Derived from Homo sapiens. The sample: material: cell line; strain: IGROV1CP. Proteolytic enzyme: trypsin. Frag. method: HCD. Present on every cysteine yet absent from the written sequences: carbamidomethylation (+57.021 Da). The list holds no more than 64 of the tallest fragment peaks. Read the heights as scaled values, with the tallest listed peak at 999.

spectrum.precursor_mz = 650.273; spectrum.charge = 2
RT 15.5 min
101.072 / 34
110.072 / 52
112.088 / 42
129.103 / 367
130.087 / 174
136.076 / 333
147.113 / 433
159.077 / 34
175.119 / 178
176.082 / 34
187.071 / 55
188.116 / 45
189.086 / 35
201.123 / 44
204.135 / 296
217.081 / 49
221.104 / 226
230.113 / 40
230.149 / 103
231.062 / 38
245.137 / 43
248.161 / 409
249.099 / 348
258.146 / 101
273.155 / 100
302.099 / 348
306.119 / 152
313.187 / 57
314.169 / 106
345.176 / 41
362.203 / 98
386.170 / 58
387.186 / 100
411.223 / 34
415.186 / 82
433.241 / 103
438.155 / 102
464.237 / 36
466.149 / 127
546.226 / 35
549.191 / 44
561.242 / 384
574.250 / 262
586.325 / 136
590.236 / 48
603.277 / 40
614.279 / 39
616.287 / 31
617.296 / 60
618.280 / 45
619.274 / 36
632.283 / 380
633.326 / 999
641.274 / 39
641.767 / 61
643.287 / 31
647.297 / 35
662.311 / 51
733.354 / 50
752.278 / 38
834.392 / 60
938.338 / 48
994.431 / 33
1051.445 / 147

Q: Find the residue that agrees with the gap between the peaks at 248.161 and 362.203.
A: The interval measures 114.042 and matches asparagine (N), residue mass 114.043.

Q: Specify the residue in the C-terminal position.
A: Lysine (K).

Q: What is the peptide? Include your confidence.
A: [-17.0265]-QHGCTANDANTK (0.99)

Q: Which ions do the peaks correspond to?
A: 147.113 = y1, 248.161 = y2, 362.203 = y3, 433.241 = y4, 662.311 = y6, 733.354 = y7, 834.392 = y8, 994.431 = y9, 1051.445 = y10, 249.099 = b2, 306.119 = b3, 466.149 = b4, 752.278 = b7, 938.338 = b9, 129.103 = y1-H2O, 130.087 = y1-NH3, 230.149 = y2-H2O, 345.176 = y3-NH3, 549.191 = b5-H2O, 221.104 = a2, 438.155 = a4, 641.274 = parent-H2O++, 641.767 = parent-NH3++, 101.072 = imm(Q), 110.072 = imm(H)

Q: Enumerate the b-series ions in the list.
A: b2, b3, b4, b7 and b9.

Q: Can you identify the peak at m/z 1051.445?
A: The annotation at m/z 1051.445 is y10, which stands for the last 10 residues (GCTANDANTK), charge 1+.

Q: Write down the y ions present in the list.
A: y1, y2, y3, y4, y6, y7, y8, y9 and y10.